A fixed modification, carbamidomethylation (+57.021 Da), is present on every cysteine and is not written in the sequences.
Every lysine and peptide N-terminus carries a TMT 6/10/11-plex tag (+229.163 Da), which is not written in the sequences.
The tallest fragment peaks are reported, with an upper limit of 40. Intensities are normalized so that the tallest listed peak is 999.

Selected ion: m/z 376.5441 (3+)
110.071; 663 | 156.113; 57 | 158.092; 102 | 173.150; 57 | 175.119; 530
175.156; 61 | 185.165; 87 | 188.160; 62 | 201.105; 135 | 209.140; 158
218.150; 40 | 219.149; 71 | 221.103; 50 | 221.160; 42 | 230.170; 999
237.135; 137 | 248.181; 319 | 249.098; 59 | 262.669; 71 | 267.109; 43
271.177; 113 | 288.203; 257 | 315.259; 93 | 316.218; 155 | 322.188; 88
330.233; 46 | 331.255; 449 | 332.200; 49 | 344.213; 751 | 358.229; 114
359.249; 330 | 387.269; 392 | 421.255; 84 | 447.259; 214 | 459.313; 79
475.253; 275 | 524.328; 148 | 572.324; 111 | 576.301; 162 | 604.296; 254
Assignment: NMEHVLR
Certainty: 99%
Mods: only the fixed ones | Elemental formula: C45[13C]4H83N14[15N]O13S | Calculated monoisotopic mass: 1126.6120 Da | Mass error: -1.4 ppm | Matched intensity: 69% | Bond coverage: 6 of 6 | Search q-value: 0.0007 | Protein match: E3 ubiquitin-protein ligase TRIM35 (Trim35, Q8C006) | Residues: 150-156 | Protein's organism: Mus musculus | Precursor neutral mass: 1126.610 Da
Marked peaks: 110.071: imm(H); 158.092: y1-NH3; 175.119: y1; 209.140: internal-HV-CO; 230.170: cleaved tag; 237.135: internal-HV; 249.098: internal-EH-H2O; 262.669: y4²⁺; 267.109: internal-EH; 271.177: y2-NH3; 288.203: y2; 316.218: a1; 344.213: b1; 387.269: y3; 447.259: a2; 475.253: b2; 524.328: y4; 576.301: a3; 604.296: b3

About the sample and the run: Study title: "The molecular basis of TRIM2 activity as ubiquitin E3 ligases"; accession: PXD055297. Species in the dataset: Homo sapiens and Mus musculus. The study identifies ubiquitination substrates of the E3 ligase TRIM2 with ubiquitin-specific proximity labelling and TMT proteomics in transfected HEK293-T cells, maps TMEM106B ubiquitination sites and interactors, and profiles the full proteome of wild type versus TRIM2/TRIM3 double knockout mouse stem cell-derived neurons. Sample conditions: method: TMT isobaric labelling, high pH reversed-phase fractionation, nanoLC-MS/MS DDA; fraction: fraction 10. Peptides were generated by digestion with trypsin. Fragmentation technique: HCD.